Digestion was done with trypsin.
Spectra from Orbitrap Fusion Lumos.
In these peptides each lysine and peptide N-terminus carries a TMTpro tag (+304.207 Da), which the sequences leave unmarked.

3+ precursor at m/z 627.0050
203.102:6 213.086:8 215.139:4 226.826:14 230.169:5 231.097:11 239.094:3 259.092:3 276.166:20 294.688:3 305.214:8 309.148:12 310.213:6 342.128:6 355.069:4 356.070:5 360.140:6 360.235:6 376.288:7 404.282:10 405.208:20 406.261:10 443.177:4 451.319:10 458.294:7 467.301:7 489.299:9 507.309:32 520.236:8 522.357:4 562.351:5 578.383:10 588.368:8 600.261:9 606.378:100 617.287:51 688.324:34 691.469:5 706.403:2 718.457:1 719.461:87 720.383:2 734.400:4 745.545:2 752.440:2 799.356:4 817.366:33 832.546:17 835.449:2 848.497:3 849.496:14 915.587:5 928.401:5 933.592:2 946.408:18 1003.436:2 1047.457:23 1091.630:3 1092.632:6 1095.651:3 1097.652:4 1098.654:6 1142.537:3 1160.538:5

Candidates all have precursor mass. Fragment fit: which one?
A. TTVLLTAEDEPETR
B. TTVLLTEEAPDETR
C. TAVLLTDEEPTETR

TTVLLTEEAPDETR, choice B. Matched b and y ions per candidate: 11 for A, 16 for B and 3 for C.

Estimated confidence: 0.99
Fragment matches:
276.166	y2+
405.208	y3+
520.236	y4+
617.287	y5+
309.148	y5++
688.324	y6+
817.366	y7+
946.408	y8+
1047.457	y9+
1160.538	y10+
406.261	b1+
507.309	b2+
606.378	b3+
719.461	b4+
832.546	b5+
933.592	b6+
600.261	y5-NH3+
799.356	y7-H2O+
928.401	y8-H2O+
1142.537	y10-H2O+
489.299	b2-H2O+
588.368	b3-H2O+
915.587	b6-H2O+
578.383	a3+
691.469	a4+
203.102	int. TE-CO
213.086	int. PD
215.139	int. LT
231.097	int. TE
259.092	int. EE
342.128	int. PDE
360.140	int. TEE
443.177	int. PDET
305.214	tag ion